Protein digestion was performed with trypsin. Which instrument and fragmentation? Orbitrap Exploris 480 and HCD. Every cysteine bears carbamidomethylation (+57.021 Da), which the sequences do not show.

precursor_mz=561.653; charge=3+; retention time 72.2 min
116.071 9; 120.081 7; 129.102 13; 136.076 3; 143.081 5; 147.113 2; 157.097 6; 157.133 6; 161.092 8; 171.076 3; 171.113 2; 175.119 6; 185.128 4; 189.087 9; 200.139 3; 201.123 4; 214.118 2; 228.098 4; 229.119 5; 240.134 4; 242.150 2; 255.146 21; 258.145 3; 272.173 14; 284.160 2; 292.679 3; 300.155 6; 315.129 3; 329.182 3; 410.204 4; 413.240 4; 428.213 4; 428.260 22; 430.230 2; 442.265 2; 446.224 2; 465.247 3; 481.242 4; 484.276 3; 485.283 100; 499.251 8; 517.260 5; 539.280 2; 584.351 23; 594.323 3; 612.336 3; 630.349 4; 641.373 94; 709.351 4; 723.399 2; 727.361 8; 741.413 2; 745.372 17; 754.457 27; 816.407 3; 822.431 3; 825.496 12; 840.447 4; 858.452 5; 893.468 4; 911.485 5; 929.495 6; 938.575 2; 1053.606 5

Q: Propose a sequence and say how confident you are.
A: STGSLALDLALGVGGVPR
ID confidence: 99%

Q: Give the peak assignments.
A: 129.102 [GV-CO internal] | 157.097 [GV internal] | 157.133 [LA-CO internal] | 161.092 [a2] | 171.076 [b2-H2O] | 171.113 [LG internal] | 175.119 [y1] | 185.128 [LA internal] | 189.087 [b2] | 201.123 [SL internal] | 214.118 [GVG internal] | 228.098 [b3-H2O] | 229.119 [LD internal] | 240.134 [GSL-H2O internal] | 242.150 [ALG internal] | 255.146 [y2-NH3] | 258.145 [GSL internal] | 272.173 [y2] | 292.679 [y6 2+] | 300.155 [ALD internal] | 315.129 [b4-H2O] | 329.182 [GSLA internal] | 413.240 [LALD internal] | 428.213 [b5-H2O] | 428.260 [y4] | 446.224 [b5] | 485.283 [y5] | 499.251 [b6-H2O] | 517.260 [b6] | 584.351 [y6] | 612.336 [b7-H2O] | 630.349 [b7] | 641.373 [y7] | 727.361 [b8-H2O] | 745.372 [b8] | 754.457 [y8] | 825.496 [y9] | 840.447 [b9-H2O] | 858.452 [b9] | 911.485 [b10-H2O] | 929.495 [b10] | 938.575 [y10] | 1053.606 [y11]

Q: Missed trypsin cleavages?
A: No.

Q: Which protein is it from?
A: Protein RecA (recA, A0A857DHV0), residues 42 to 59.